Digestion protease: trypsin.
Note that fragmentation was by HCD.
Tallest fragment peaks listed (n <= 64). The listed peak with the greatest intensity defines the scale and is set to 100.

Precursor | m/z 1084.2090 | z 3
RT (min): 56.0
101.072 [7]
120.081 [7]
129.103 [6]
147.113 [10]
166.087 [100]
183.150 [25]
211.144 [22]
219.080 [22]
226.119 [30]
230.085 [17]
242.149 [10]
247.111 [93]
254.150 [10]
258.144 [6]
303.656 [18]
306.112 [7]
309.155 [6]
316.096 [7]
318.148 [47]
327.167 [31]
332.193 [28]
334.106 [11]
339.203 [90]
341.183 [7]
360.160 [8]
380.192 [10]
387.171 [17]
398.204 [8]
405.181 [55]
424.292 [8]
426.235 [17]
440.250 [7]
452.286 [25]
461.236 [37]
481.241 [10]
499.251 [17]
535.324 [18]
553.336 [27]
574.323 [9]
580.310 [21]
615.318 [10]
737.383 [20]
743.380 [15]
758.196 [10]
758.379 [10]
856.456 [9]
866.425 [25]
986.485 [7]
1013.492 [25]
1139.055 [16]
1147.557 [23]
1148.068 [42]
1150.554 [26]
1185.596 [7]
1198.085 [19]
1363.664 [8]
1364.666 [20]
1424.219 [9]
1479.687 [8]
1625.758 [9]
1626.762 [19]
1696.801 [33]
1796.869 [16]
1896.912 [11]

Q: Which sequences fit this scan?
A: VM[Oxidation]ASPLQITPQTATVAFDNVHFEYIEGQK (confidence 99%)

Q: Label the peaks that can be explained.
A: 101.07 Q immonium | 120.08 F immonium | 129.10 y1-H2O | 147.11 y1 | 183.15 int(PL-CO) | 211.14 int(PL) | 219.08 int(M[Oxidation]A) | 226.12 int(PQ) | 242.15 int(LQ) | 247.11 b2 | 254.15 b3-CH4SO | 258.14 y2-NH3 | 306.11 int(M[Oxidation]AS) | 309.16 int(TPQ-H2O) | 318.15 b3 | 327.17 int(TPQ) | 332.19 y3 | 339.20 int(PLQ) | 341.18 b4-CH4SO | 387.17 b4-H2O | 398.20 int(PQTA) | 405.18 b4 | 426.24 int(SPLQ) | 440.25 int(QITP) | 452.29 int(PLQI) | 461.24 y4 | 499.25 int(PQTAT) | 553.34 int(PLQIT) | 574.32 y5 | 615.32 b6 | 737.38 y6 | 743.38 b7 | 856.46 b8 | 866.43 y7 | 1013.49 y8 | 1139.06 y20-NH3 2+ | 1147.56 y20 2+ | 1148.07 y20 2+ iso1 | 1150.55 y9 | 1198.09 y21 2+ | 1363.66 y11 | 1625.76 y13 | 1696.80 y14 | 1896.91 y16

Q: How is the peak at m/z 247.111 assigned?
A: The m/z 247.111 peak is b2, meaning the first 2 residues (VM), charge 1+.

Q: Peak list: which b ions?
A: b2, b3, b4, b6, b7 and b8.

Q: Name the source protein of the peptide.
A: Iron-sulfur clusters transporter ABCB7, mitochondrial (ABCB7, O75027, Homo sapiens), residues 458 to 486.

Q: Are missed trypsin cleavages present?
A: No, none.